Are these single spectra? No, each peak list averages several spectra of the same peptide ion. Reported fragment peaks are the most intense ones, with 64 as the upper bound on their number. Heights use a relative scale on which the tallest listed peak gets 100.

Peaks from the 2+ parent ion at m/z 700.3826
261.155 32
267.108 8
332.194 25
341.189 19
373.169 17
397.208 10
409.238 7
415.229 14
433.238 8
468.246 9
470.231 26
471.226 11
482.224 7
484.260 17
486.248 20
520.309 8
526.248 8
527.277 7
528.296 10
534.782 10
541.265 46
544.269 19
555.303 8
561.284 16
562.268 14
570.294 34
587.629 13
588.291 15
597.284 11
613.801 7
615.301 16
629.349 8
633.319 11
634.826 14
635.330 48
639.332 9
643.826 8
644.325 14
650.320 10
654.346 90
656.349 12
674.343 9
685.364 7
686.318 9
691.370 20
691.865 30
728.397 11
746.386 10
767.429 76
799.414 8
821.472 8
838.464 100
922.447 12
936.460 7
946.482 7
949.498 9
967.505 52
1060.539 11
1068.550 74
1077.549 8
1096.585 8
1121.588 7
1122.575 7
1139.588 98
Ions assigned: b2 at 261.155, internal EH at 267.108, b3 at 332.194, y3 at 341.189, internal ATEA at 373.169, b4-H2O at 415.229, b4 at 433.238, y4 at 470.231, y4 M+1 at 471.226, y9 2+ at 484.260, y10 2+ at 534.782, y5 at 541.265, b5-H2O at 544.269, y11-H2O 2+ at 561.284, b5 at 562.268, y11 2+ at 570.294, b6-H2O at 615.301, b6 at 633.319, y12-H2O 2+ at 634.826, y12-NH3 2+ at 635.330, y12 2+ at 643.826, y6 at 654.346, prec-H2O 2+ at 691.370, prec-NH3 2+ at 691.865, b7-H2O at 728.397, b7 at 746.386, y7 at 767.429, y8 at 838.464, y9-H2O at 949.498, y9 at 967.505, y10 at 1068.550, y11-H2O at 1121.588, y11-NH3 at 1122.575, y11 at 1139.588
ID: LFATEALLAEHGK (prob. 0.99)
Calculated mass: 1398.7507 Da
Explained intensity: 78%
Bonds covered: 10 of 12
Protein: Glutamate dehydrogenase (GDH1, Q43260)
Protein positions: 190-202
Organism: Zea mays

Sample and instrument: The sample analysed here came from Zea mays. The technique used to fragment the peptides was CID.